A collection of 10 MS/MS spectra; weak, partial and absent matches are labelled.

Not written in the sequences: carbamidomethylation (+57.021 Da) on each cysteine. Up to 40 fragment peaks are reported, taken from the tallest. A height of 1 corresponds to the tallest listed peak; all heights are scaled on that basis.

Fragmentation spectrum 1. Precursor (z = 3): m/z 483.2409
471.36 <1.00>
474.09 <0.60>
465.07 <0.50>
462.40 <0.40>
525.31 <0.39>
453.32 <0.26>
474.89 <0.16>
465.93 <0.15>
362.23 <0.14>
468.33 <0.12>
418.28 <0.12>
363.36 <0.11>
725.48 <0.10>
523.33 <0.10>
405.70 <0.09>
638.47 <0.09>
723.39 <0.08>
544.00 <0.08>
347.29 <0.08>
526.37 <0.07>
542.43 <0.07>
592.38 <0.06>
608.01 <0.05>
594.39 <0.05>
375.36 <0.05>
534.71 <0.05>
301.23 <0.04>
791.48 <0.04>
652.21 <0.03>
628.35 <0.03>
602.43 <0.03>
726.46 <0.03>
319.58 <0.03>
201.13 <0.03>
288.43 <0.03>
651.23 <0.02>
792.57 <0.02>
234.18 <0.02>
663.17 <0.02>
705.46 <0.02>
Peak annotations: none made
Candidate sequences: unknown

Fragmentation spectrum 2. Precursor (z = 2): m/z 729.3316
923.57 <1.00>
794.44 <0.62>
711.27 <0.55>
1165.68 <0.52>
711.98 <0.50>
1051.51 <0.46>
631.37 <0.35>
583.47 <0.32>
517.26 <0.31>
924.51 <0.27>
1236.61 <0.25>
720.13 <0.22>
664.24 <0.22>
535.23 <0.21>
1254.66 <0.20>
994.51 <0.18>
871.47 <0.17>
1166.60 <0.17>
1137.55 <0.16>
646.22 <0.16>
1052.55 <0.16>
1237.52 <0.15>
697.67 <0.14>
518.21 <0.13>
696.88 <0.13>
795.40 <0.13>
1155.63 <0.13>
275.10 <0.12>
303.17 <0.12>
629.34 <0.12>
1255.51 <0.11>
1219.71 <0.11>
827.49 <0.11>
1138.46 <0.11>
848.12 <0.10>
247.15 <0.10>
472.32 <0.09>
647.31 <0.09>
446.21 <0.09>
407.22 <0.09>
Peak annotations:
303.17 → y(3) +VGK
631.37 → y(6) +NDV
794.44 → y(7) +Y
923.57 → y(8) +E
994.51 → y(9) +A
1051.51 → y(10) +G
1165.68 → y(11) +N
583.47 → y(11) 2+
407.22 → b(3) +(+42.01)-SYN
535.23 → b(5) +GA
664.24 → b(6) +E
827.49 → b(7) +Y
1155.63 → b(10) +NDV
1254.66 → b(11) +V
275.10 → b(2)-H2O
446.21 → b(4)-H2O
646.22 → b(6)-H2O
1137.55 → b(10)-H2O
1236.61 → b(11)-H2O
517.26 → y(5) or b(5)-H2O
795.40 → y(7) M+1
924.51 → y(8) M+1
1052.55 → y(10) M+1
1166.60 → y(11) M+1
1255.51 → b(11) M+1
Candidate sequences:
#1 (+42.01)-SYNGAEYNDVVGK, about even

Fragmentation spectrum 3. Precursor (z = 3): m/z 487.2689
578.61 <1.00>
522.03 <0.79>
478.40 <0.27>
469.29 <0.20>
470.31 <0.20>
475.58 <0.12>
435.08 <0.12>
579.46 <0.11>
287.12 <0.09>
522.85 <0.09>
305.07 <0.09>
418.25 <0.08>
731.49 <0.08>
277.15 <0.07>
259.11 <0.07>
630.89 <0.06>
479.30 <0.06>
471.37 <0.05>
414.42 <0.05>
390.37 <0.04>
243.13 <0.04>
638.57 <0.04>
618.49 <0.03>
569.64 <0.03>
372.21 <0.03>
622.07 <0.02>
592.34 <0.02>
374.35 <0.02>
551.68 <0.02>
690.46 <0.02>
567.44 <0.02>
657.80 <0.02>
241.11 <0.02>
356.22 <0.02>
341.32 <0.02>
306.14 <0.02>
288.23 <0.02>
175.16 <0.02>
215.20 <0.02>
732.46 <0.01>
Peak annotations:
414.42 → y(8) 2+
478.40 → y(9) 2+ +Q
578.61 → y(11) 2+ +LS
435.08 → y(12) 3+ +F
305.07 → b(2) +(+42.01)-DF
690.46 → b(6)
243.13 → y(2)-NH3
469.29 → y(9)-H2O 2+
287.12 → b(2)-H2O
277.15 → a(2)
418.25 → y(4) or b(3)
522.03 → y(10) 2+ or b(9) 2+
Candidate sequences:
#1 (+42.01)-DFLSQGVRPSALK, more likely than not

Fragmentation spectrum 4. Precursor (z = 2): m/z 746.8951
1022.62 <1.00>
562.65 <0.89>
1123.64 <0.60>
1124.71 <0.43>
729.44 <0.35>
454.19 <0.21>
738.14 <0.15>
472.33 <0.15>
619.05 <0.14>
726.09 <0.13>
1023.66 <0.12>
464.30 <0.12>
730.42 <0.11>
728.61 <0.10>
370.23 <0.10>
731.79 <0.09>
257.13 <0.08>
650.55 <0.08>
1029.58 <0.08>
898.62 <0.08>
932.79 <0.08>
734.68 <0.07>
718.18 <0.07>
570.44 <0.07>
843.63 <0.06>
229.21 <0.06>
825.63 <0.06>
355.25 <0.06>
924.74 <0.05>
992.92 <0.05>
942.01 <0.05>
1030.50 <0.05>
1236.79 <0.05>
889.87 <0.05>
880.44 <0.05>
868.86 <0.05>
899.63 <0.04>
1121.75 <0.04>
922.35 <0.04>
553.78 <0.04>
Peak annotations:
464.30 → y(4)
650.55 → y(5) +W
898.62 → y(7) +TF
1123.64 → y(9) +PQ
562.65 → y(9) 2+
1236.79 → y(10) +L
619.05 → y(10) 2+
257.13 → b(2) +(+42.01)-TL
370.23 → b(3) +L
843.63 → b(7)
1029.58 → b(8) +W
880.44 → y(7)-H2O
825.63 → b(7)-H2O
229.21 → a(2)
738.14 → prec-H2O 2+
899.63 → y(7) M+1
1030.50 → b(8) M+1
1124.71 → y(9) M+1
Candidate sequences:
#1 (+42.01)-TLLPQTFWPYGK, less likely

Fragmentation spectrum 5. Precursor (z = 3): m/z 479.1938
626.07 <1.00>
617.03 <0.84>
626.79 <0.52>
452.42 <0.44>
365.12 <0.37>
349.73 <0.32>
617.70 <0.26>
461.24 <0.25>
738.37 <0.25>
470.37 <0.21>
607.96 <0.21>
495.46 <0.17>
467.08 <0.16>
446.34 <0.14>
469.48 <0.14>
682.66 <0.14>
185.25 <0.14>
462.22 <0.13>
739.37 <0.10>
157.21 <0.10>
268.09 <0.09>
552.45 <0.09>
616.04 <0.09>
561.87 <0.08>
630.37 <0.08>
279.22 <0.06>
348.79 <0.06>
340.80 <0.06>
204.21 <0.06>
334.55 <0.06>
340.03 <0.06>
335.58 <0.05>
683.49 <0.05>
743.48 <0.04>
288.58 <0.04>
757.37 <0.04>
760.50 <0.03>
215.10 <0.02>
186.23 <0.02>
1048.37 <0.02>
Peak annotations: none made
Candidate sequences: not identified

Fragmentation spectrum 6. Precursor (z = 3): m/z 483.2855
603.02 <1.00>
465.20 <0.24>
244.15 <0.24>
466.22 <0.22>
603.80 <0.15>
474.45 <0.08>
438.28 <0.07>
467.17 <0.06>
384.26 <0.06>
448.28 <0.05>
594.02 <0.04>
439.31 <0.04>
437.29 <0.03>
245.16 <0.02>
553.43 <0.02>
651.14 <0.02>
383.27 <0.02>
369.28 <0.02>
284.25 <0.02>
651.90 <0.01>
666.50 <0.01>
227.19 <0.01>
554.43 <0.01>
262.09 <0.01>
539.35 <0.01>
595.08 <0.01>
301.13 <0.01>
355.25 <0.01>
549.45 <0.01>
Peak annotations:
603.02 → y(11) 2+
244.15 → b(2) +WG
438.28 → b(8) 2+
594.02 → y(11)-H2O 2+
Candidate sequences:
#1 WGVNLPAHTVIIK, almost certain
Modifications: none
Bond coverage: 2 of 12

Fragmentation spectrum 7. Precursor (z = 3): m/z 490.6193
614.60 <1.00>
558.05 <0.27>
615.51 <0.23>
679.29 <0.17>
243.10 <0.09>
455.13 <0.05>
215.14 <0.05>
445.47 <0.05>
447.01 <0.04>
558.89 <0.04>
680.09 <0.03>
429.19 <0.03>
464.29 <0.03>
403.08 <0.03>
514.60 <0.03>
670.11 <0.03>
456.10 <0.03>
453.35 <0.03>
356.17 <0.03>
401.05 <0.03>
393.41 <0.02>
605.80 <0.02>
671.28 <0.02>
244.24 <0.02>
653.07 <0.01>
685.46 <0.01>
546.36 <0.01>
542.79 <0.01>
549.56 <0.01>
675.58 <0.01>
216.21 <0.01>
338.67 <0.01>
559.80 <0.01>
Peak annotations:
514.60 → y(8) 2+
558.05 → y(9) 2+ +S
614.60 → y(10) 2+ +I
679.29 → y(11) 2+ +E
243.10 → b(2) +IE
356.17 → b(3) +I
215.14 → a(2)
Candidate sequences:
#1 IEISELNRVIQR, highly likely
Modifications: none
Bond coverage: 4 of 11

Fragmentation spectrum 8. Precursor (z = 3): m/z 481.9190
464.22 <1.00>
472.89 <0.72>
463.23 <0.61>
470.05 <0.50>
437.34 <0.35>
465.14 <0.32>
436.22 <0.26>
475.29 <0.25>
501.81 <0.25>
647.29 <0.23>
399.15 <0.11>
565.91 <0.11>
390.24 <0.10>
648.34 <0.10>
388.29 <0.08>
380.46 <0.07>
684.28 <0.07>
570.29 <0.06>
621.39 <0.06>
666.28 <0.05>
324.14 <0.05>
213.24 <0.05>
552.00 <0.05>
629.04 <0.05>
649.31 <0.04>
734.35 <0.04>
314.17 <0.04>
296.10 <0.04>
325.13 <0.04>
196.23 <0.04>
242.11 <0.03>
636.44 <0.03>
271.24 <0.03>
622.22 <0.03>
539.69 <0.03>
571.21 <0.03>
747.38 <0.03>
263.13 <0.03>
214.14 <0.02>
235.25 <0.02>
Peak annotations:
388.29 → y(3) +QIK
475.29 → y(4) +S
647.29 → y(6) +N(+0.98)G
324.14 → y(6) 2+
501.81 → y(10) 2+
565.91 → y(11) 2+ +Q
314.17 → b(3) +EAL
570.29 → b(6) +QGA
684.28 → b(7) +N
399.15 → b(8) 2+ +L
464.22 → y(9)-H2O 2+
666.28 → b(7)-H2O
390.24 → b(8)-H2O 2+
571.21 → b(6) M+1
648.34 → y(6) M+1
Candidate sequences:
#1 EALQGANLN(+0.98)GSQIK, highly likely
Modifications: deamidation on N9
Bond coverage: 7 of 13

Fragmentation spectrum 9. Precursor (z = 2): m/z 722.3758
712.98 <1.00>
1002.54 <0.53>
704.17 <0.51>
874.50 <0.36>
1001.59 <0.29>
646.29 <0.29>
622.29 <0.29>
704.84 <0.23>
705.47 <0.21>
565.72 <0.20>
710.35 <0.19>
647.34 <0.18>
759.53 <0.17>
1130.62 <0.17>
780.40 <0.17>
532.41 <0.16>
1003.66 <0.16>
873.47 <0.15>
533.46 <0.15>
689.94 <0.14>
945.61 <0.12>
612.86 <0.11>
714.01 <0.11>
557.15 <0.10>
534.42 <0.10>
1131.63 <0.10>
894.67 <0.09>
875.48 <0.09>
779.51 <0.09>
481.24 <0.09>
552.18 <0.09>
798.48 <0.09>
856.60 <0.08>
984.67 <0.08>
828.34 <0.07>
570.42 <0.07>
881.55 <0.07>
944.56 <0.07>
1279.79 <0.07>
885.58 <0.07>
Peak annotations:
532.41 → y(5)
646.29 → y(6) +N
759.53 → y(7) +L
874.50 → y(8) +N(+0.98)
945.61 → y(9) +A
1002.54 → y(10) +G
1130.62 → y(11) +Q
622.29 → y(12) 2+ +L
570.42 → b(6)
798.48 → b(8) +N(+0.98)L
984.67 → y(10)-H2O
481.24 → b(5)-H2O
552.18 → b(6)-H2O
780.40 → b(8)-H2O
1279.79 → b(13)-H2O
712.98 → prec-H2O 2+
875.48 → y(8) M+1
1003.66 → y(10) M+1
1131.63 → y(11) M+1
Candidate sequences:
#1 EALQGAN(+0.98)LNGSQIK, more likely than not
#2 EALQGANLN(+0.98)GSQIK, less likely
The peaks do not settle the modification site.

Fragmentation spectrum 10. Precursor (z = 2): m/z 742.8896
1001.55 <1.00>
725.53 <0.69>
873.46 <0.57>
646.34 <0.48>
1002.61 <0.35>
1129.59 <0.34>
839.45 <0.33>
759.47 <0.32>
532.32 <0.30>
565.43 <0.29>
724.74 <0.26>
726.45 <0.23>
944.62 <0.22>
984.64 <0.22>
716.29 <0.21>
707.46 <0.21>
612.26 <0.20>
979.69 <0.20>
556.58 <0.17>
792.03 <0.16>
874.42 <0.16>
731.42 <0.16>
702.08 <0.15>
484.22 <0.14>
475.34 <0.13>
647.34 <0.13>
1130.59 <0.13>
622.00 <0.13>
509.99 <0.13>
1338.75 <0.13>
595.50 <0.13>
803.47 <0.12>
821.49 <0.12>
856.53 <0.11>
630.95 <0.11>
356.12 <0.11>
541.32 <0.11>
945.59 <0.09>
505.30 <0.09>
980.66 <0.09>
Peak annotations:
475.34 → y(4)
532.32 → y(5) +G
646.34 → y(6) +N
759.47 → y(7) +L
873.46 → y(8) +N
944.62 → y(9) +A
1001.55 → y(10) +G
1129.59 → y(11) +Q
565.43 → y(11) 2+
622.00 → y(12) 2+ +L
356.12 → b(3) +(+42.01)-EAL
484.22 → b(4) +Q
541.32 → b(5) +G
612.26 → b(6) +A
839.45 → b(8) +NL
1338.75 → b(13)
856.53 → y(8)-NH3
821.49 → b(8)-H2O
647.34 → y(6) M+1
874.42 → y(8) M+1
945.59 → y(9) M+1
1002.61 → y(10) M+1
1130.59 → y(11) M+1
Candidate sequences:
#1 (+42.01)-EALQGANLNGSQIK, highly likely
Modifications: acetylation on the N-terminus
Bond coverage: 10 of 13

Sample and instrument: Organism(s): Arabidopsis thaliana. Protease: trypsin. Mass spectrometer: LTQ Orbitrap Velos. Fragment tolerance: 0.5 m/z.